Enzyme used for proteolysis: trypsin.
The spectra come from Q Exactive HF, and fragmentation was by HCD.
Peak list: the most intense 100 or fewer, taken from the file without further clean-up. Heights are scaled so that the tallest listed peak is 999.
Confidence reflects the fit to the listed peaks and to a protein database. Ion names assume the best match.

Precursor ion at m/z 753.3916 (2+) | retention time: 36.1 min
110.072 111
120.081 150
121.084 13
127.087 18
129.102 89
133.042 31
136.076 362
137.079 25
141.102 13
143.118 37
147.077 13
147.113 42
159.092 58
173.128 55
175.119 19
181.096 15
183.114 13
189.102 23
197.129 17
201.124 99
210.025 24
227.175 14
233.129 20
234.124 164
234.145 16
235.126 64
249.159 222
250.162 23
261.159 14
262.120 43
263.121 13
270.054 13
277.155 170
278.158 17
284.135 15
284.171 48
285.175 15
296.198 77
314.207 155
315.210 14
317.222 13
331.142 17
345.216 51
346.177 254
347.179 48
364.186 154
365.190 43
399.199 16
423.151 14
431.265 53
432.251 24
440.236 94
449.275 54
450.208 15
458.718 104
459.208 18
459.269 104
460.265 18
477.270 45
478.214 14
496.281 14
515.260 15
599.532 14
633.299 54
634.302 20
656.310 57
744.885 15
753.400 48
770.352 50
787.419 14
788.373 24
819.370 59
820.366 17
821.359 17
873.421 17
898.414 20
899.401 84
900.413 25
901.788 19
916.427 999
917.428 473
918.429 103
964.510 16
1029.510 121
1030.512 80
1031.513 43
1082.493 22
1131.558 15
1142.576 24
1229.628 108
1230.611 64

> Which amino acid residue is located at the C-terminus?
Glutamine (Q)

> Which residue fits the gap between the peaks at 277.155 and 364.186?
The difference is 87.031, which corresponds to serine (S), residue mass 87.032.

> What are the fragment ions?
147.08: y1 +Q; 284.14: y2 +H; 440.24: y3 +R; 656.31: y5 +TD; 819.37: y6 +Y; 916.43: y7 +P; 458.72: y7(2+); 1029.51: y8 +L; 515.26: y8(2+); 1229.63: y10 +SL; 277.16: b2 +YL; 364.19: b3 +S; 477.27: b4 +L; 898.41: y7-H2O; 899.40: y7-NH3; 450.21: y7-NH3(2+); 346.18: b3-H2O; 249.16: a2; 449.28: a4; 744.89: precursor-NH3(2+); 173.13: int(LS-CO); 183.11: int(LS-H2O); 201.12: int(LS); 227.18: int(LL); 296.20: int(LSL-H2O); 314.21: int(LSL); 633.30: int(PYTDR); 770.35: int(PYTDRH); 110.07: imm H; 136.08: imm Y; 137.08: imm Y+i; 250.16: a2+i; 278.16: b2+i; 315.21: int(LSL)+i; 347.18: b3-H2O+i; 365.19: b3+i; 634.30: int(PYTDR)+i; 900.41: y7-NH3+i; 917.43: y7+i; 918.43: y7+2i; 1030.51: y8+i; 1031.51: y8+2i

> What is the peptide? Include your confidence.
YLSLLPYTDRHQ
Est. probability: 0.99
Other candidates: none found